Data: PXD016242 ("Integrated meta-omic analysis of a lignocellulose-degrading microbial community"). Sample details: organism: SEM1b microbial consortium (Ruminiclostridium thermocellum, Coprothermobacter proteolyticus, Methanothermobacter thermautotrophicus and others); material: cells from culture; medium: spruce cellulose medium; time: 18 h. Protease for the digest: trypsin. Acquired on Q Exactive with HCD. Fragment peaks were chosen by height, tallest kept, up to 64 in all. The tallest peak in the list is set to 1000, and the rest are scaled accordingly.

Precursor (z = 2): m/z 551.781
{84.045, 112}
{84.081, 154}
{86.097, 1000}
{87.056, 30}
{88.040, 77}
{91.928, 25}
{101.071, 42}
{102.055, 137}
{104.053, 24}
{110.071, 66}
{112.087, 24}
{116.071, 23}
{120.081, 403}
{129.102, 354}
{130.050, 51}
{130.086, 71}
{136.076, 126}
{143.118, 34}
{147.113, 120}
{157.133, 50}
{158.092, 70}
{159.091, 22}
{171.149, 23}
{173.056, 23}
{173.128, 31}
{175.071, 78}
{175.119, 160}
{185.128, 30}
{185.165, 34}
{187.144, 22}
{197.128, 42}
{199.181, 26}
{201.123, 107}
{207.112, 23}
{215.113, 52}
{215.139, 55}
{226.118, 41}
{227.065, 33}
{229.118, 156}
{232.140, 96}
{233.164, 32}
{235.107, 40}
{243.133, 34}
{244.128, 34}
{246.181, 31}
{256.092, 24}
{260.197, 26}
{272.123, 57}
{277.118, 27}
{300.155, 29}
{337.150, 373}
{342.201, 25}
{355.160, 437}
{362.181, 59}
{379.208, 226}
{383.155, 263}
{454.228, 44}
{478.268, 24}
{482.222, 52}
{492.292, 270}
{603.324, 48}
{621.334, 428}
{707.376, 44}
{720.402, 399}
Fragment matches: a1 = 84.045; immonium L/I = 86.097; immonium D = 88.040; immonium Q = 101.071; immonium E = 102.055; immonium R-NH3 = 112.087; immonium F = 120.081; y1-NH3 = 158.092; int. DG = 173.056; y1 = 175.119; int. VE-CO = 201.123; y2-NH3 = 215.113; int. EI-CO = 215.139; b2 = 227.065; int. VE = 229.118; y2 = 232.140; int. EI = 243.133; a3 = 256.092; int. DGV = 272.123; int. VEI = 342.201; a4 = 355.160; y3-NH3 = 362.181; y3 = 379.208; b4 = 383.155; a5 = 454.228; b5 = 482.222; y4 = 492.292; y5-H2O = 603.324; y5 = 621.334; y6 = 720.402
Interpretation: (pyro)-QDGVVEIFGR - 0.99
Mods: cyclisation to pyroglutamate on the N-terminus
Formula: C49H75N13O16
Calculated monoisotopic mass: 1101.5455 Da
Intensity explained: 69%
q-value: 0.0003
Source protein: Spermidine/putrescine import ATP-binding protein PotA (potA, A3DDF6)
Neutral mass: 1101.547 Da
Order not fixed by the main ion series: Q1-D2, G3-V4